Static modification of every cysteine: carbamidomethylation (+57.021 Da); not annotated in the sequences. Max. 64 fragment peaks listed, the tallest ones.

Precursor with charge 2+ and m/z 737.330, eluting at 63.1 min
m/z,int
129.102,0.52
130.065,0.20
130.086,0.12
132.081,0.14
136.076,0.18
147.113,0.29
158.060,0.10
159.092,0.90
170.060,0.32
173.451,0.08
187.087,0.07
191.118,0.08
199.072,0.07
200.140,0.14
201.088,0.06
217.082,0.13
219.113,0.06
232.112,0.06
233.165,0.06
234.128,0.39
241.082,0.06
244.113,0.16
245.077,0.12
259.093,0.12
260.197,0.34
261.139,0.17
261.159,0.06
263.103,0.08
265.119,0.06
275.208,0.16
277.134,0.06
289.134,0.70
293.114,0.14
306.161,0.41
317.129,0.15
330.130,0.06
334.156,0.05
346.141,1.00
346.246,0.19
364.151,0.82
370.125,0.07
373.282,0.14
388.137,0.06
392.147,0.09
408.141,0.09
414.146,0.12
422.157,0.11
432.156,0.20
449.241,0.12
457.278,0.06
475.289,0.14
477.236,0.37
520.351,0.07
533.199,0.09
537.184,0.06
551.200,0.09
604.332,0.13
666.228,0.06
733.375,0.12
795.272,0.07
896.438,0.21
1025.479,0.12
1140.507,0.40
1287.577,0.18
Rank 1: WFDEYEEEAKK
Assignment confidence: confident
Modifications: none | Molecular formula: C68H92N14O23 | Share of listed intensity explained: 40% | From protein: Glycine--tRNA ligase alpha subunit (glyQ, Q8RH45) | Location: 212-222 | Species: Fusobacterium nucleatum | Residues whose order the peaks leave open: none
Ion assignments: 147.113 [y1]; 275.208 [y2]; 346.246 [y3]; 475.289 [y4]; 604.332 [y5]; 733.375 [y6]; 896.438 [y7]; 1025.479 [y8]; 1140.507 [y9]; 1287.577 [y10]; 334.156 [b2]; 129.102 [y1-H2O]; 130.086 [y1-NH3]; 457.278 [y4-H2O]; 306.161 [a2]; 330.130 [internal EEA]; 370.125 [internal EEE-H2O]; 388.137 [internal EEE]; 392.147 [internal FDE]; 408.141 [internal DEY]; 422.157 [internal EYE]; 537.184 [internal DEYE]; 551.200 [internal EYEE]; 136.076 [imm Y]; 159.092 [imm W]

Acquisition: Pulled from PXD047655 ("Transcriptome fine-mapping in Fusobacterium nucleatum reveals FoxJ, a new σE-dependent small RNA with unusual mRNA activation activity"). The biological material was derived from Fusobacterium nucleatum subsp. nucleatum ATCC 23726. Experimental condition: strain: ATCC 23726; material: cells; genome: NZ_CP028109.1. The sample was digested using trypsin. The instrument in this experiment was Orbitrap Fusion; ions were fragmented by HCD.